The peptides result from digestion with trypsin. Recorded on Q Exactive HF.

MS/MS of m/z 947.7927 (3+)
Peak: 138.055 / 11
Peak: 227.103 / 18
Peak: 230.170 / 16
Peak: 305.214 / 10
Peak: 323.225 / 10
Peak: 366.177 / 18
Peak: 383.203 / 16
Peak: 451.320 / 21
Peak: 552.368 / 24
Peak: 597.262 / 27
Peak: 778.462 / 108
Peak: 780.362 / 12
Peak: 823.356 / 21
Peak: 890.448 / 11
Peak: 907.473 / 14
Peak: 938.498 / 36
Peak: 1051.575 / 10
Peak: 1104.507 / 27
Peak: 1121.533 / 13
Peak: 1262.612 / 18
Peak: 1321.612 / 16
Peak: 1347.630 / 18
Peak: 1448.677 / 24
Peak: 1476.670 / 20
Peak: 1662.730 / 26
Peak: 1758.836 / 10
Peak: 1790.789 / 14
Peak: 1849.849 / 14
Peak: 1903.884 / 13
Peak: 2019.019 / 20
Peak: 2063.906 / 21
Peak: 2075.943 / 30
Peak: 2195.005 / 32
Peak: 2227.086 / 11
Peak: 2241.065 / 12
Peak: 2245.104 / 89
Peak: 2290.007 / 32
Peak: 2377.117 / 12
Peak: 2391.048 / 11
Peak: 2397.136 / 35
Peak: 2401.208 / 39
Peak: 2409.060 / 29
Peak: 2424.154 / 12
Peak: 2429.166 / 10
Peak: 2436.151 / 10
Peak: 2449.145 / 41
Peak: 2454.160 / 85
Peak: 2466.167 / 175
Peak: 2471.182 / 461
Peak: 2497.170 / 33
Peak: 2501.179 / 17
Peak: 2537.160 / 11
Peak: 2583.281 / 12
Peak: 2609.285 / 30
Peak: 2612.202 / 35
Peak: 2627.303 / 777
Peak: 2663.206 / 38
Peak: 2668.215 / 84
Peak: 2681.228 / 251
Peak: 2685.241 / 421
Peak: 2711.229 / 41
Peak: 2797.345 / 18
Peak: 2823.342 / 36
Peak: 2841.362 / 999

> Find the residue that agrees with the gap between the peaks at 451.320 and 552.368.
Peak-to-peak difference 101.048; matches threonine (T), residue mass 101.048.

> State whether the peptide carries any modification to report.
Yes, it is modified: acetylation on the N-terminus, carbamidomethylation on C18 and a TMTpro tag on K22.

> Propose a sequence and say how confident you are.
(ac)-GDPERPEAARPEEGEQLC(cam)PETK(tmtpro), 0.99

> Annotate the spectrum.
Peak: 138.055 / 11 none
Peak: 227.103 / 18 none
Peak: 230.170 / 16 none
Peak: 305.214 / 10 whole tag
Peak: 323.225 / 10 none
Peak: 366.177 / 18 none
Peak: 383.203 / 16 PER internal
Peak: 451.320 / 21 y1
Peak: 552.368 / 24 y2
Peak: 597.262 / 27 b5
Peak: 778.462 / 108 y4
Peak: 780.362 / 12 none
Peak: 823.356 / 21 b7
Peak: 890.448 / 11 none
Peak: 907.473 / 14 none
Peak: 938.498 / 36 y5
Peak: 1051.575 / 10 y6
Peak: 1104.507 / 27 b10-NH3
Peak: 1121.533 / 13 b10
Peak: 1262.612 / 18 none
Peak: 1321.612 / 16 none
Peak: 1347.630 / 18 b12
Peak: 1448.677 / 24 a13
Peak: 1476.670 / 20 b13
Peak: 1662.730 / 26 b15
Peak: 1758.836 / 10 none
Peak: 1790.789 / 14 b16
Peak: 1849.849 / 14 none
Peak: 1903.884 / 13 b17
Peak: 2019.019 / 20 y15
Peak: 2063.906 / 21 b18
Peak: 2075.943 / 30 none
Peak: 2195.005 / 32 none
Peak: 2227.086 / 11 y17-H2O
Peak: 2241.065 / 12 none
Peak: 2245.104 / 89 y17
Peak: 2290.007 / 32 b20
Peak: 2377.117 / 12 none
Peak: 2391.048 / 11 b21
Peak: 2397.136 / 35 none
Peak: 2401.208 / 39 y18
Peak: 2409.060 / 29 none
Peak: 2424.154 / 12 none
Peak: 2429.166 / 10 none
Peak: 2436.151 / 10 none
Peak: 2449.145 / 41 none
Peak: 2454.160 / 85 none
Peak: 2466.167 / 175 none
Peak: 2471.182 / 461 none
Peak: 2497.170 / 33 none
Peak: 2501.179 / 17 none
Peak: 2537.160 / 11 none
Peak: 2583.281 / 12 none
Peak: 2609.285 / 30 y20-H2O
Peak: 2612.202 / 35 none
Peak: 2627.303 / 777 y20
Peak: 2663.206 / 38 none
Peak: 2668.215 / 84 none
Peak: 2681.228 / 251 none
Peak: 2685.241 / 421 none
Peak: 2711.229 / 41 none
Peak: 2797.345 / 18 none
Peak: 2823.342 / 36 none
Peak: 2841.362 / 999 precursor

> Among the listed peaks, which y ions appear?
y1, y2, y4, y5, y6, y15, y17, y18 and y20.

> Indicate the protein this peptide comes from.
ribonucleoside-diphosphate reductase (Rrm2b, D4ADQ1), residues 2 to 23.